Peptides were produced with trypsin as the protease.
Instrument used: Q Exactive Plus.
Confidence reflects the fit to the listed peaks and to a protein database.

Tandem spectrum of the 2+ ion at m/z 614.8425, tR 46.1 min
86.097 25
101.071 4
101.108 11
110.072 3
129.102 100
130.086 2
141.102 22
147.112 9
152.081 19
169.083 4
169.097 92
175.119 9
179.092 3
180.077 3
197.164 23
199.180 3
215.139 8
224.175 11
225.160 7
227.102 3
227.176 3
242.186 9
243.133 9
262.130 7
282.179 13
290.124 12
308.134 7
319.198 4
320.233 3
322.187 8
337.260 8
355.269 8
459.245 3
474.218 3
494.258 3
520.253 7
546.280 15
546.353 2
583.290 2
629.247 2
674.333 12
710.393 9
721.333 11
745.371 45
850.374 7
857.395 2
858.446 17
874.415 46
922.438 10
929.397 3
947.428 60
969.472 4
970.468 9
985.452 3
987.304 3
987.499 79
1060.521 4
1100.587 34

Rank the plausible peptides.
KLLEAQSHFR
Confidence: 0.99

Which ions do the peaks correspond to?
y1: 175.119
y2: 322.187
y3: 459.245
y4: 546.280
y5: 674.333
y6: 745.371
y7: 874.415
y8: 987.499
y8++: 494.258
y9: 1100.587
b2: 242.186
b3: 355.269
y7-NH3: 857.395
y8-NH3: 970.468
b2-H2O: 224.175
b2-NH3: 225.160
b3-H2O: 337.260
a1: 101.108
int LL-CO: 199.180
int LE-CO: 215.139
int LL: 227.176
int LE: 243.133
Imm-L/I: 86.097
Imm-Q: 101.071
Imm-H: 110.072

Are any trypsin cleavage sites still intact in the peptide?
Yes; the enzyme missed 1, after K1.

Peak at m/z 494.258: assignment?
Assignment for m/z 494.258: y8++, i.e. the last 8 residues (LEAQSHFR), charge 2+.

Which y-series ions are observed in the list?
y1, y2, y3, y4, y5, y6, y7, y8 and y9.

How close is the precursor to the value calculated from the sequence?
The error is -1.6 ppm relative to the theoretical m/z of 614.8435.